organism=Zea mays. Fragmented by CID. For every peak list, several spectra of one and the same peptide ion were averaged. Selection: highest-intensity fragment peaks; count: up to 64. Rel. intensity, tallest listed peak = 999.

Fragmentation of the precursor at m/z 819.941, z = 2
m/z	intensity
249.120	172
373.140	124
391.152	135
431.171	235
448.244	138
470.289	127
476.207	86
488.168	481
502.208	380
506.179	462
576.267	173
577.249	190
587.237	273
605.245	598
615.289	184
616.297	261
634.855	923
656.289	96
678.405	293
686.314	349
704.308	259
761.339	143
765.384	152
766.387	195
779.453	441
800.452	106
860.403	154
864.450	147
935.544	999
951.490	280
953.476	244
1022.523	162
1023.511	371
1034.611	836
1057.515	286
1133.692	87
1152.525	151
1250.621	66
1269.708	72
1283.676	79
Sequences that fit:
  EFNDVVGVTGFILTK - 0.99
Calculated monoisotopic mass: 1637.8665 Da; Intensity explained: 56%; Bond coverage: 7 of 14
Fragment assignments:
935.544	y9
1034.611	y10
605.245	b5
488.168	b4-H2O
506.179	b4
779.453	y7
686.314	b6-H2O
678.405	y6
587.237	b5-H2O
704.308	b6
577.249	a5
249.120	a2
860.403	b8
761.339	b7
391.152	b3
373.140	b3-H2O
1133.692	y11
476.207	int(FNDV)